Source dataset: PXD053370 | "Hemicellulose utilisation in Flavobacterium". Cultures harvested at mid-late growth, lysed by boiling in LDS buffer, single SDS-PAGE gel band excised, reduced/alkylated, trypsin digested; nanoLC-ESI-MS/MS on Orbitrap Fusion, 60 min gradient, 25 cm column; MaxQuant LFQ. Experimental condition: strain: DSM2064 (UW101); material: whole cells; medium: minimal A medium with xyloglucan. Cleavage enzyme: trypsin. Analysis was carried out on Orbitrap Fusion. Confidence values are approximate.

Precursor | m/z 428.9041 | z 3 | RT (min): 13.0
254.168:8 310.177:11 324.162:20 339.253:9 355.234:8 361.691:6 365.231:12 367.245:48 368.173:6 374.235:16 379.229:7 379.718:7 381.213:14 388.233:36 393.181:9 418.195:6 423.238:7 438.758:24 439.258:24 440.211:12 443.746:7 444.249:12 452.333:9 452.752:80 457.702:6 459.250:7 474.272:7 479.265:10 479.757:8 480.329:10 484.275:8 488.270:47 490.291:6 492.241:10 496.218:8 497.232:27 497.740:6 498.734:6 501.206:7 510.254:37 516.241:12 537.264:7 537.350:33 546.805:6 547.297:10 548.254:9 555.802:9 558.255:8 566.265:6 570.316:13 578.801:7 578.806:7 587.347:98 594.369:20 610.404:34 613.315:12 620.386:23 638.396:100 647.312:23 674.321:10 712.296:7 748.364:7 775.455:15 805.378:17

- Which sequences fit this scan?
  RPIIGTHEAYK
Probability correct: 0.99

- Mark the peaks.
  310.177 y2 | 324.162 y5++ | 339.253 a3 | 367.245 b3 | 379.229 b7-H2O++ | 379.718 b7-NH3++ | 381.213 y3 | 388.233 b7++ | 423.238 prec-NH3+++ | 443.746 b8-H2O++ | 452.333 a4 | 452.752 b8++ | 479.265 b9-H2O++ | 479.757 b9-NH3++ | 480.329 b4 | 488.270 b9++ | 492.241 y4-H2O | 501.206 int(HEAY) | 510.254 y4 | 537.350 b5 | 555.802 y10-H2O++ | 610.404 a6 | 620.386 b6-H2O | 638.396 b6 | 647.312 y5 | 748.364 y6 | 775.455 b7 | 805.378 y7

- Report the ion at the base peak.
  The peak at m/z 638.396 comes from b6, that is, the first 6 residues (RPIIGT), charge 1+.

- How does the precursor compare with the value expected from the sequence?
  The calculated m/z comes out at 428.9068, for an error of -6.3 ppm.

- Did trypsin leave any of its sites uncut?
  It has none.